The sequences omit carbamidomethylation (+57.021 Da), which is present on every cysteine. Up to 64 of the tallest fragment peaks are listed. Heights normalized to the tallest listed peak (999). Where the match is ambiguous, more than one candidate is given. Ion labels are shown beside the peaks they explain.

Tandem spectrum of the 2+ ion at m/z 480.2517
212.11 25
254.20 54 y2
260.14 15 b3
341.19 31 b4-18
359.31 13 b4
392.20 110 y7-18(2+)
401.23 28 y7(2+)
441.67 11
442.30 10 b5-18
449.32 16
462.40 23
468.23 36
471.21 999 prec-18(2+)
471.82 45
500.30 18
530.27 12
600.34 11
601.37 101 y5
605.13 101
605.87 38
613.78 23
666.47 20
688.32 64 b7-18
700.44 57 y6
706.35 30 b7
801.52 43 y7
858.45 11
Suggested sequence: TGTVTMDVK(+8) (99%)
Mods: a heavy SILAC label on K9
Molecular formula: C33[13C]6H70N8[15N]2O15S
Calculated mass: 958.4885 Da
Share of listed intensity explained: 80%
Bond coverage: 4 of 8
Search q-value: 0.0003
Source protein: Large ribosomal subunit protein uL1 (rplA, A6QEJ0)
Order taken from the database: T1-G2, T5-D7, V8-K9

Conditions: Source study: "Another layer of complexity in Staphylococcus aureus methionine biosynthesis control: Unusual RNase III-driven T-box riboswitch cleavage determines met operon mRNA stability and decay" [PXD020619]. The sample derives from Staphylococcus aureus subsp. aureus str. Newman. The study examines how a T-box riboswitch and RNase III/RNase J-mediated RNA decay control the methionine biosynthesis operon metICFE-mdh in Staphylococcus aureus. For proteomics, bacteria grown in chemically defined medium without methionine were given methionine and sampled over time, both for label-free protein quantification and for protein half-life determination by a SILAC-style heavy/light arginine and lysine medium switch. Sample details: strain: Newman; material: cells; medium: chemically defined medium without methionine; treatment: methionine addition after methionine deprivation; dose: 10 mM methionine. The peptides come from proteins digested with trypsin. Low-resolution MS/MS; allow 0.5 m/z on fragment masses.